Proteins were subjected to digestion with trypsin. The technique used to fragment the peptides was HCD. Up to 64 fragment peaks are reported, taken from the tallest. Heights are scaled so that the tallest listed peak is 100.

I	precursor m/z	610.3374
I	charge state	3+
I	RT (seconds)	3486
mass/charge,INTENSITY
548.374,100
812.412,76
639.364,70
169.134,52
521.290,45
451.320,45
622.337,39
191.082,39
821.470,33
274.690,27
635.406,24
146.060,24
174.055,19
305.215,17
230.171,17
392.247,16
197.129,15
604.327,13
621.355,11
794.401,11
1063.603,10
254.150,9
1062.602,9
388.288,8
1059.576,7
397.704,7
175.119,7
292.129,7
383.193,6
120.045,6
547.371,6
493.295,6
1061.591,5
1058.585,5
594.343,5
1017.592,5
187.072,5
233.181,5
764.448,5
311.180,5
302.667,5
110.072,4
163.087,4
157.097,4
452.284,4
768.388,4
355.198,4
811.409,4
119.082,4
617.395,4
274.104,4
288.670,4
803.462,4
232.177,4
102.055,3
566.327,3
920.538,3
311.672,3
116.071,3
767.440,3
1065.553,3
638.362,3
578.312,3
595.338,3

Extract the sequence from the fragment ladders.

For precursor m/z 610.3374 and charge 3+: neutral mass 1827.990 Da.

y series read C-terminus first; origin at water plus a proton (19.018):
y1 451.320: +432.302 = K(+304.21)
y2 548.374: +97.054 = P
y3 635.406: +87.032 = S
y4 764.448: +129.042 = E
y5 821.470: +57.022 = G
End of the y ladder to MH+: 1007.53 = an unassigned stretch

b fragments, read from the N-terminus, starting with one proton (1.007):
b1 392.247: +391.240 = S with the terminal +304.21
b2 521.290: +129.043 = E
b3 622.337: +101.047 = T
b? 1065.553: +443.216 = an unassigned stretch

b 622.337 plus y 821.470 differs from the neutral mass plus two protons by 386.20 = an unassigned stretch

These steps get as far as (+304.21)-SET[386.20 Da]GESPK(+304.21), leaving the gaps open.

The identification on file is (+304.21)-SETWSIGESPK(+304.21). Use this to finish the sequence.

- WSI: calculated 386.195, observed 386.20
Peptide mass: 1827.986 Da (calculated).

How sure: 0.99
Labelled peaks:
  102.055 Imm-E
  187.072 GE internal
  274.104 GES internal
  274.690 y_2++
  305.215 tag ion
  392.247 b_1
  451.320 y_1
  493.295 a_2
  521.290 b_2
  548.374 y_2
  594.343 a_3
  617.395 y_3-H2O
  622.337 b_3
  635.406 y_3
  764.448 y_4
  803.462 y_5-H2O
  821.470 y_5
  1065.553 b_7